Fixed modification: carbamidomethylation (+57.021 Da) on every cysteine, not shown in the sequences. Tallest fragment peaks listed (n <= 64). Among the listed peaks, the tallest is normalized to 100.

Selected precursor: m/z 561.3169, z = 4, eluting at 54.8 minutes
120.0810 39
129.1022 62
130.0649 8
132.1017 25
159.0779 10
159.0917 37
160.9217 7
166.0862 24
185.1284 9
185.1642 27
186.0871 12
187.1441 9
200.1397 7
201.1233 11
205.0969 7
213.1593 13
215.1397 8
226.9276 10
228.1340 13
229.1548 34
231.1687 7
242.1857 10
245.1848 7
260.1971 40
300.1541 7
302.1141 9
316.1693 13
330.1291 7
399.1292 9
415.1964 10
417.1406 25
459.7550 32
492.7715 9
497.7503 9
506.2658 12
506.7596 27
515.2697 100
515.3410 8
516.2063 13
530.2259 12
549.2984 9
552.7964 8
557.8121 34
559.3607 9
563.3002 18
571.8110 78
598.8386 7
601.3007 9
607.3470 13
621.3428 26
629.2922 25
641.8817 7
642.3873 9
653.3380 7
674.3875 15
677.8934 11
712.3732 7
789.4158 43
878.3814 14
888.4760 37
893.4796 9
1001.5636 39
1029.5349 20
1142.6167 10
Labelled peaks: y1 132.10, y2 260.20, y3^2+ 187.14, y4 559.36, y5 674.39, y6 789.42, y7 888.48, y8 1001.56, b2 159.08, b6 642.39, b10 1029.53, b10^2+ 515.27, b11 1142.62, b11^2+ 571.81, b12^2+ 621.34, b13^2+ 677.89, y2-H2O 242.19, y8-NH3^2+ 492.77, b10-H2O^2+ 506.27, b10-NH3^2+ 506.76, b11-NH3^2+ 563.30, IV-CO internal 185.16, GQ internal 186.09, VQ-CO internal 200.14, IV internal 213.16, VQ internal 228.13, DW internal 302.11, VDD internal 330.13, DWI internal 415.20, DDW internal 417.14, VDDW internal 516.21, DDWI internal 530.23, immonium W 159.09
Best match: ASKKVQSDGQIVLVDDWIKL
Probability correct: 0.99
Elemental formula: C101H168N26O31
Monoisotopic mass: 2241.2369 Da
Precursor error: +0.7 ppm
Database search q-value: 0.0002
Source protein: ATP-dependent RNA helicase A (DHX9, Q08211)
Species: Homo sapiens
Residues whose order the peaks leave open: A1-S2, K3-Q6, S7-Q10

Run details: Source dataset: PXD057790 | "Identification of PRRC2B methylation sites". Taxon: Homo sapiens. Recorded for this sample: strain: HEK 293T; extract: chymotrypsin digest. Digestion: chymotrypsin. Spectra were recorded on Q Exactive using HCD fragmentation.